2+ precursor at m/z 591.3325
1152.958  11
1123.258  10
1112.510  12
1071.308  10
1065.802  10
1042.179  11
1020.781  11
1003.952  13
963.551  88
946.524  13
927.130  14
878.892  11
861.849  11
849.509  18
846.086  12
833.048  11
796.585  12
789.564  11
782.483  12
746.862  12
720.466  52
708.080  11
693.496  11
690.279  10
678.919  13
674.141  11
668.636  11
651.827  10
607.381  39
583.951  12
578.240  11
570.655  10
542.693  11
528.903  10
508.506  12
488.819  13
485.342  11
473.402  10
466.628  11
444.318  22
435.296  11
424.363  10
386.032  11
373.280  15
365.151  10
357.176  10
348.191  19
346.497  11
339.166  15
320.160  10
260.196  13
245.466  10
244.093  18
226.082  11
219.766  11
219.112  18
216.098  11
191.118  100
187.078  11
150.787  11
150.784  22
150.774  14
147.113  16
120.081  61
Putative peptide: AFNELYALLK
Probability correct: 0.99
Molecular formula: C57H88N12O15
Theoretical neutral mass: 1180.6492 Da
Precursor mass error: +1.0 ppm
Matched intensity: 51%
Species: Chlamydomonas reinhardtii
Precursor neutral mass: 1180.650 Da
Residues whose order the peaks leave open: A1-F2
Identified fragments: 120.081 = immonium F, 147.113 = y1, 191.118 = a2, 216.098 = NE-28 internal, 219.112 = b2, 226.082 = NE-18 internal, 244.093 = NE internal, 260.196 = y2, 339.166 = NEL-18 internal, 348.191 = LYA internal, 357.176 = NEL internal, 373.280 = y3, 444.318 = y4, 607.381 = y5, 720.466 = y6, 849.509 = y7, 946.524 = y8-17, 963.551 = y8

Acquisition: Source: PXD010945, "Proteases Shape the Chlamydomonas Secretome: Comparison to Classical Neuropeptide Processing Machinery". The sample comes from Chlamydomonas reinhardtii. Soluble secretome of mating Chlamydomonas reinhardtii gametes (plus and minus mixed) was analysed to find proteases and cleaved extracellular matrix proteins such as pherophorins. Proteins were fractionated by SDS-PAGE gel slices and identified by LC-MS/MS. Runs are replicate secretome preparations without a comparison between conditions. Recorded for this sample: material: soluble secretome of mating gametes; extract: SDS-PAGE gel slice, tryptic digest. Digest: trypsin. Acquired on Orbitrap Fusion.